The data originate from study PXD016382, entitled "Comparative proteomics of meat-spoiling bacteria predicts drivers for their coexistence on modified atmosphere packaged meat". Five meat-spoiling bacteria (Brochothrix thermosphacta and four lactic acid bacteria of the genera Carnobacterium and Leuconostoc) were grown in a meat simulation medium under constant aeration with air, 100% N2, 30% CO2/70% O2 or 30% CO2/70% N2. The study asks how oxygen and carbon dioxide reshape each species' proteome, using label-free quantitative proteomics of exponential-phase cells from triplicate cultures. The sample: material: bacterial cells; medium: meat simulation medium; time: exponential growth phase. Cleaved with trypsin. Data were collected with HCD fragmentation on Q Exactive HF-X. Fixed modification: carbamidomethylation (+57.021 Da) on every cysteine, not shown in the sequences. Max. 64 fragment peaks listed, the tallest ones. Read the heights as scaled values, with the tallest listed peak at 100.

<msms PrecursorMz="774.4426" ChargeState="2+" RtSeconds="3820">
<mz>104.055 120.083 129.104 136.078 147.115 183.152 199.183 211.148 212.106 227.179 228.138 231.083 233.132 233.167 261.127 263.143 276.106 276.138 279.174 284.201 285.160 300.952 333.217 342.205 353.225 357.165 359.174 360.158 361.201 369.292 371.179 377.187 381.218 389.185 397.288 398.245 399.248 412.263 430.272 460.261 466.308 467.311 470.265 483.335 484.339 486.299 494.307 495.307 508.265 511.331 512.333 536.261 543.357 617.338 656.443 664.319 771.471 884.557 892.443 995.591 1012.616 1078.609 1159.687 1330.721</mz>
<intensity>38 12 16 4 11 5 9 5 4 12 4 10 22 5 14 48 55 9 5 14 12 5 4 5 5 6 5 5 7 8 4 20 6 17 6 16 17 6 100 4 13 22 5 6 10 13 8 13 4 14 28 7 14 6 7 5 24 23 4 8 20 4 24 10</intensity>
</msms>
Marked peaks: 147.115: y1+, 333.217: y3+, 430.272: y4+, 543.357: y5+, 656.443: y6+, 771.471: y7+, 884.557: y8+, 1012.616: y9+, 1159.687: y10+, 276.106: b3+, 536.261: b5+, 664.319: b6+, 892.443: b8+, 129.104: y1-H2O+, 412.263: y4-H2O+, 995.591: y9-NH3+, 371.179: b4-H2O+, 508.265: a5+, 183.152: internal-IP-CO, 199.183: internal-II-CO, 211.148: internal-IP, 227.179: internal-II, 276.138: internal-FQ, 342.205: internal-IDI, 470.265: internal-QIDI, 104.055: Imm-M, 120.083: Imm-F
Suggested sequence: SGMLFQIDIIPSVK (99%)
Modified residues: none
Intensity explained: 51%
Cleavages seen: 10 of 13
Precursor neutral mass: 1546.871 Da